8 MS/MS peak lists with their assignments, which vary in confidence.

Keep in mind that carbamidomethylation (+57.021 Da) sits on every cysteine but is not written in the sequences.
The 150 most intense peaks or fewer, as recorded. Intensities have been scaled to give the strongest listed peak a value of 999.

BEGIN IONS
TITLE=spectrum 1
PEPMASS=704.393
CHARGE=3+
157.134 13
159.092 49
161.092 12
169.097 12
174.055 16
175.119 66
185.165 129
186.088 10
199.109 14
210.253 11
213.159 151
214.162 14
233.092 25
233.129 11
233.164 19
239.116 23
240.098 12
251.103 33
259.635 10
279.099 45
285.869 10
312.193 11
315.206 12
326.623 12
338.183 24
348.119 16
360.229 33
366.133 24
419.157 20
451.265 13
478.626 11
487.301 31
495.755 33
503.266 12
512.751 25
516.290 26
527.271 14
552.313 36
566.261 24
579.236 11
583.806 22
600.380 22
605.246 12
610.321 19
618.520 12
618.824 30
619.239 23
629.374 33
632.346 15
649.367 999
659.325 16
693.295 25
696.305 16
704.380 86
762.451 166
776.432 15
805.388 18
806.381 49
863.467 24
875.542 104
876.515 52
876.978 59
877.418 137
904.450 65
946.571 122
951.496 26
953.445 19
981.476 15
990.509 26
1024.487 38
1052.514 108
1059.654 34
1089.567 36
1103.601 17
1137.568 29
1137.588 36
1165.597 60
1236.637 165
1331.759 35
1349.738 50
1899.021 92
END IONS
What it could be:
1) VLFPADHNSALALLPTIYR, 0.99
Formula: C99H155N25O26
Monoisotopic mass: 2110.1575 Da
Measured neutral mass: 2110.157 Da
Fragment matches:
* 175.119 = y(1) +R
* 338.183 = y(2) +Y
* 451.265 = y(3) +I
* 552.313 = y(4) +T
* 649.367 = y(5) +P
* 762.451 = y(6) +L
* 875.542 = y(7) +L
* 946.571 = y(8) +A
* 1059.654 = y(9) +L
* 1331.759 = y(12) +NSA
* 1899.021 = y(17)
* 213.159 = b(2) +VL
* 360.229 = b(3) +F
* 981.476 = b(9)
* 1052.514 = b(10) +A
* 1165.597 = b(11) +L
* 1236.637 = b(12) +A
* 618.824 = b(12)^2
* 1349.738 = b(13) +L
* 632.346 = y(5)-NH3
* 877.418 = b(8)-NH3
* 185.165 = a(2)
* 169.097 = int(PA)
* 199.109 = int(PT)
* 312.193 = int(LPT)
* 214.162 = b(2) isotope

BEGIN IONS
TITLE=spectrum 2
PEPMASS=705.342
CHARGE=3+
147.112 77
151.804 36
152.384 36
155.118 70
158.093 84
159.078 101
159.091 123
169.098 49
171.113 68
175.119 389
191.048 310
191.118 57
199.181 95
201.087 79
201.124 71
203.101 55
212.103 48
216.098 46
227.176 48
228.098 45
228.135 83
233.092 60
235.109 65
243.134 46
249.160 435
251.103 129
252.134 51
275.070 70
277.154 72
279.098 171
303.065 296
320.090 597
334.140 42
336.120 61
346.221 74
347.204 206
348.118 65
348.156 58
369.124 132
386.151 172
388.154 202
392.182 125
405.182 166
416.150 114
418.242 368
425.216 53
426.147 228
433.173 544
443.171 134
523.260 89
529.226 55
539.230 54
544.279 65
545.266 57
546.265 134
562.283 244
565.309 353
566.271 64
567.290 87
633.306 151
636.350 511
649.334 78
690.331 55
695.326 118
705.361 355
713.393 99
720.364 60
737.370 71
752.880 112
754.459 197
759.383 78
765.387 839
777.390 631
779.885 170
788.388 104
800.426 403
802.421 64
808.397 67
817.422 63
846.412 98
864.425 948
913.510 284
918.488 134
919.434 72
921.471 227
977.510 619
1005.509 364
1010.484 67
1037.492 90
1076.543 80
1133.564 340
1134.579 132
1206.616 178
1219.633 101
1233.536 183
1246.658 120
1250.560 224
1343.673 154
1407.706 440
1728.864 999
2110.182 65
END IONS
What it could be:
1) LYDFAEELGASTLAAHYSR, 0.99
Formula: C95H140N24O31
Monoisotopic mass: 2113.0116 Da
Protein match: N-formylglutamate deformylase (hutG, Q9HU92)
Residues: 50-68
Measured neutral mass: 2113.004 Da
Fragment matches:
* 175.119 = y(1) +R
* 425.216 = y(3) +YS
* 562.283 = y(4) +H
* 633.306 = y(5) +A
* 817.422 = y(7) +LA
* 918.488 = y(8) +T
* 1005.509 = y(9) +S
* 1076.543 = y(10) +A
* 1133.564 = y(11) +G
* 567.290 = y(11)^2
* 1246.658 = y(12) +L
* 752.880 = y(14)^2 +EE
* 788.388 = y(15)^2 +A
* 919.434 = y(17)^2 +DF
* 277.154 = b(2) +LY
* 392.182 = b(3) +D
* 158.093 = y(1)-NH3
* 779.885 = y(15)-NH3^2
* 249.160 = a(2)

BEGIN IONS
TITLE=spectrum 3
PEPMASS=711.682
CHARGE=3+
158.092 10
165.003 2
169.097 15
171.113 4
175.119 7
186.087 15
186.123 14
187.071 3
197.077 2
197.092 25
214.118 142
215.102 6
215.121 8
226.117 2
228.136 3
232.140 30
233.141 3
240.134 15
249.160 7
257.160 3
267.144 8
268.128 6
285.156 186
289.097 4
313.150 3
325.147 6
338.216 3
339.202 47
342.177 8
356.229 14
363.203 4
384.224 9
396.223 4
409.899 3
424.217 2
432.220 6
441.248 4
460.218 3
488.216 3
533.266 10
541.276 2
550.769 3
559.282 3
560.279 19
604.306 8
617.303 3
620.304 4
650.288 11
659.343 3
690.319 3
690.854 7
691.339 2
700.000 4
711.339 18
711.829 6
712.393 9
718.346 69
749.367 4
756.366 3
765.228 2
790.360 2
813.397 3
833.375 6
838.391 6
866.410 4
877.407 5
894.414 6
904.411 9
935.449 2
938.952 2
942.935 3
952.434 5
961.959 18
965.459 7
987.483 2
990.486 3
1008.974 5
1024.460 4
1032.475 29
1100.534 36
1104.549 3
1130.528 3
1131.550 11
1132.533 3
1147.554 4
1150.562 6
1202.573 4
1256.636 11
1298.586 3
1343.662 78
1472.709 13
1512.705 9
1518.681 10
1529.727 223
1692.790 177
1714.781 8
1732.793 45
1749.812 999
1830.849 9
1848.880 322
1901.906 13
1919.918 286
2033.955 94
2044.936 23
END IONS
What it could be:
1) VNAVGYGESRPVADNATAEGR, 0.99
Formula: C88H141N29O33
Monoisotopic mass: 2132.0247 Da
Protein match: Outer membrane porin F (oprF, P13794)
Residues: 315-335
Measured neutral mass: 2132.024 Da
Fragment matches:
* 175.119 = y(1) +R
* 232.140 = y(2) +G
* 432.220 = y(4) +AE
* 533.266 = y(5) +T
* 718.346 = y(7) +NA
* 833.375 = y(8) +D
* 904.411 = y(9) +A
* 1100.534 = y(11) +PV
* 550.769 = y(11)^2
* 1256.636 = y(12) +R
* 1343.662 = y(13) +S
* 1472.709 = y(14) +E
* 1692.790 = y(16) +YG
* 1749.812 = y(17) +G
* 1848.880 = y(18) +V
* 1919.918 = y(19) +A
* 2033.955 = y(20) +N
* 214.118 = b(2) +VN
* 285.156 = b(3) +A
* 384.224 = b(4) +V
* 441.248 = b(5) +G
* 604.306 = b(6) +Y
* 877.407 = b(9) +GES
* 1529.727 = b(15)
* 1901.906 = b(19)
* 158.092 = y(1)-NH3
* 620.304 = y(12)-NH3^2
* 838.391 = y(16)-NH3^2
* 1732.793 = y(17)-NH3
* 866.410 = y(17)-H2O^2
* 1008.974 = y(20)-NH3^2
* 197.092 = b(2)-NH3
* 267.144 = b(3)-H2O
* 268.128 = b(3)-NH3
* 424.217 = b(5)-NH3
* 1512.705 = b(15)-NH3
* 756.366 = b(15)-H2O^2
* 942.935 = b(19)-NH3^2
* 186.123 = a(2)
* 257.160 = a(3)
* 356.229 = a(4)
* 171.113 = int(AV)
* 186.087 = int(NA)
* 187.071 = int(GE)
* 228.136 = int(AVG)
* 342.177 = int(NAVG)
* 215.121 = b(2) isotope
* 233.141 = y(2) isotope

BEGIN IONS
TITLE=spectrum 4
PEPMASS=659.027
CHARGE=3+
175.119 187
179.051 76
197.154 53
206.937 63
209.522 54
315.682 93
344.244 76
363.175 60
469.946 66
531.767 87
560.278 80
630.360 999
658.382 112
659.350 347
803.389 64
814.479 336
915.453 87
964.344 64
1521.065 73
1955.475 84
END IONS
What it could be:
1) TLADCQLIFVALPSSALR, 0.60
Measured neutral mass: 1974.059 Da
Fragment matches:
* 175.119 = y(1) +R
* 630.360 = y(6)
* 315.682 = y(6)^2
* 814.479 = y(8) +AL
* 915.453 = b(8)

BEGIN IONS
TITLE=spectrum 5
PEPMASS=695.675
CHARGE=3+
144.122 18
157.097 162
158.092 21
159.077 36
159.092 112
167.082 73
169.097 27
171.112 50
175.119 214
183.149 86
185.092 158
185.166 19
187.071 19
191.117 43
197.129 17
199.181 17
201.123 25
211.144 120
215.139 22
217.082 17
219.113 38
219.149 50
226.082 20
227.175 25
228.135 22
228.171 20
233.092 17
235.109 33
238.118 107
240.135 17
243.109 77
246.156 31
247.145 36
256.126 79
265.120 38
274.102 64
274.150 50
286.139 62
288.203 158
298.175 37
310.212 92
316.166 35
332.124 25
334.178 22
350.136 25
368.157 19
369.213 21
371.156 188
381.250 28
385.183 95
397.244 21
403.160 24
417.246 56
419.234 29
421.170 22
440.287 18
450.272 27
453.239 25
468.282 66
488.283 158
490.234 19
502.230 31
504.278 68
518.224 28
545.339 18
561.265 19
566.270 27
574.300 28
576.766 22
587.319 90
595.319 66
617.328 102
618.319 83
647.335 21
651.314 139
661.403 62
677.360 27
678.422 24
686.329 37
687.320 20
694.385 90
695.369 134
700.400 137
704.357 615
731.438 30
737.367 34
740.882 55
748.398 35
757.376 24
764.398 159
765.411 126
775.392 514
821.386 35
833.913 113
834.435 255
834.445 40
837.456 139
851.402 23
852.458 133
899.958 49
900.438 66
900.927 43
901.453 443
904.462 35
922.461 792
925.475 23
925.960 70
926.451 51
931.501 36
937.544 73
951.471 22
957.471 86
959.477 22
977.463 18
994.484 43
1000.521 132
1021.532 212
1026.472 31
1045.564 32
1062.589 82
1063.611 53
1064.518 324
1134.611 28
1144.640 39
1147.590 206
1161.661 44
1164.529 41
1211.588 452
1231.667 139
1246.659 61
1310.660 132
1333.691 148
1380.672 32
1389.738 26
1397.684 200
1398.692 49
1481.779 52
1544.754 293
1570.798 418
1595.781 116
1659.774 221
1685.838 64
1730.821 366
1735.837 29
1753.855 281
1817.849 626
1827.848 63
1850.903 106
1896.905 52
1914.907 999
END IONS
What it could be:
1) GLPSADFSVFYHLM(ox)SLER, 0.98
Formula: C95H141N23O28S
Monoisotopic mass: 2084.0037 Da
Protein match: NADH-quinone oxidoreductase subunit C/D (nuoC, Q9I0J9)
Residues: 84-101
Measured neutral mass: 2084.003 Da
Fragment matches:
* 175.119 = y(1) +R
* 417.246 = y(3) +LE
* 504.278 = y(4) +S
* 651.314 = y(5) +M(ox)
* 764.398 = y(6) +L
* 901.453 = y(7) +H
* 1064.518 = y(8) +Y
* 1211.588 = y(9) +F
* 1310.660 = y(10) +V
* 1397.684 = y(11) +S
* 1544.754 = y(12) +F
* 1659.774 = y(13) +D
* 1730.821 = y(14) +A
* 1817.849 = y(15) +S
* 1914.907 = y(16) +P
* 171.112 = b(2) +GL
* 158.092 = y(1)-NH3
* 587.319 = y(5)-CH4SO
* 700.400 = y(6)-CH4SO
* 837.456 = y(7)-CH4SO
* 1000.521 = y(8)-CH4SO
* 1147.590 = y(9)-CH4SO
* 1246.659 = y(10)-CH4SO
* 1333.691 = y(11)-CH4SO
* 1380.672 = y(11)-NH3
* 1595.781 = y(13)-CH4SO
* 821.386 = y(13)-H2O^2
* 1753.855 = y(15)-CH4SO
* 1850.903 = y(16)-CH4SO
* 1896.905 = y(16)-H2O
* 274.102 = int(SAD)
* 298.175 = int(LPS)
* 316.166 = int(FSV-H2O)
* 332.124 = int(DFS-H2O)
* 334.178 = int(FSV)
* 350.136 = int(DFS)
* 369.213 = int(LPSA)
* 371.156 = int(PSAD)
* 421.170 = int(SADF)
* 518.224 = int(PSADF)
* 1398.692 = y(11) isotope

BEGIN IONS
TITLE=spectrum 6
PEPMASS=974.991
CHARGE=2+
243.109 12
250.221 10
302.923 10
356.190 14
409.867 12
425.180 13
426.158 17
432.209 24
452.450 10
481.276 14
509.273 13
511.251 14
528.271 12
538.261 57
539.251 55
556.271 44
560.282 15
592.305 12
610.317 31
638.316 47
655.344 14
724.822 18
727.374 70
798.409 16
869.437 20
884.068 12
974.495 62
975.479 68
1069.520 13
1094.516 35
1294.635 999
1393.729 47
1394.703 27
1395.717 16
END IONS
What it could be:
1) EAAGNLVPEAQAAPATEGRP, 0.90
Formula: C82H133N25O30
Monoisotopic mass: 1947.9650 Da
Measured neutral mass: 1947.967 Da
Fragment matches:
* 727.374 = y(7)
* 798.409 = y(8) +A
* 869.437 = y(9) +A
* 1294.635 = y(13)
* 556.271 = b(6)
* 655.344 = b(7) +V
* 425.180 = b(5)-H2O
* 426.158 = b(5)-NH3
* 538.261 = b(6)-H2O
* 539.251 = b(6)-NH3
* 638.316 = b(7)-NH3
* 243.109 = int(AGN)
* 356.190 = int(AGNL)

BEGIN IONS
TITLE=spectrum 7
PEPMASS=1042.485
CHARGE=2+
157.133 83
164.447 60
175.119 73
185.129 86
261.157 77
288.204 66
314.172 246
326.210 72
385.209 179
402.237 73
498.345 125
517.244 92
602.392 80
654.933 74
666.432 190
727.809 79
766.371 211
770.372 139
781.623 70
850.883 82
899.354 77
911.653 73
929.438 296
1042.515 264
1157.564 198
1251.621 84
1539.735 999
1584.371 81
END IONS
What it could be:
1) LAEACPDGIDIYYENVGGK, 0.90
Formula: C91H138N22O32S
Monoisotopic mass: 2082.9568 Da
Measured neutral mass: 2082.955 Da
Fragment matches:
* 261.157 = y(3) +GGK
* 766.371 = y(7)
* 929.438 = y(8) +Y
* 1539.735 = y(14)
* 770.372 = y(14)^2
* 185.129 = b(2) +LA
* 314.172 = b(3) +E
* 385.209 = b(4) +A
* 157.133 = a(2)

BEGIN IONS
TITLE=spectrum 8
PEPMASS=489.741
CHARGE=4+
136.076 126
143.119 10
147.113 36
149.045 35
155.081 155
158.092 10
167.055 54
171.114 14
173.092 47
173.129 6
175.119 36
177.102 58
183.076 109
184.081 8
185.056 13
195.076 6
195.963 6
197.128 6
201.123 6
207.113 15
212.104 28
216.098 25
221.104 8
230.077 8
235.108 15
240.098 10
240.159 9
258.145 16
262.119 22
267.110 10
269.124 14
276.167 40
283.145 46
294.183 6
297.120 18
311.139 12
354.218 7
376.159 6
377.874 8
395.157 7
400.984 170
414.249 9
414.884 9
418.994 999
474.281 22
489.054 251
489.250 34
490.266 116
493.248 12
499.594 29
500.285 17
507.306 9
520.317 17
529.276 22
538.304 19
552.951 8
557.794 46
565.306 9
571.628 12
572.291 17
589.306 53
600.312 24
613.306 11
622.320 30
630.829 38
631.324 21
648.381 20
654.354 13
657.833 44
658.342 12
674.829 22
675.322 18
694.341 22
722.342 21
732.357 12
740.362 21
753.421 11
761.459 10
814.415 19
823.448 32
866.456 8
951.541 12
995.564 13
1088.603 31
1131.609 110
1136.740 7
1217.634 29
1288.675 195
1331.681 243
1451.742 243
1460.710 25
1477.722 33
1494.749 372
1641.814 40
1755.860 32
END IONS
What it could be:
1) (pyro)-QEAAELADQLTVELDEAK, 0.40
Measured neutral mass: 1954.935 Da
Fragment matches:
* 147.113 = y(1) +K
* 630.829 = y(11)^2
* 1331.681 = y(12) +A
* 1494.749 = b(14)
* 201.123 = y(2)-NH3
* 657.833 = y(12)-NH3^2
* 814.415 = y(15)-NH3^2
* 1477.722 = b(14)-NH3

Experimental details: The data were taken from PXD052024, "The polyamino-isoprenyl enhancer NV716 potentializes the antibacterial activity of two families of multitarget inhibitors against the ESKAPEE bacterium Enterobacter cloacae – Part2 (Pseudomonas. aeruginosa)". The material is from Pseudomonas aeruginosa BWHPSA046. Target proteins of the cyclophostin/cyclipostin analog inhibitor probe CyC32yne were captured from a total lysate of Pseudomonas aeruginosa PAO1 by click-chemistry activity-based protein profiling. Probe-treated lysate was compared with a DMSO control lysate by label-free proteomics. For digestion, trypsin was used. MS used: Q Exactive Plus. Fragment peaks have been charge-reduced to 1+ wherever their charge could be determined.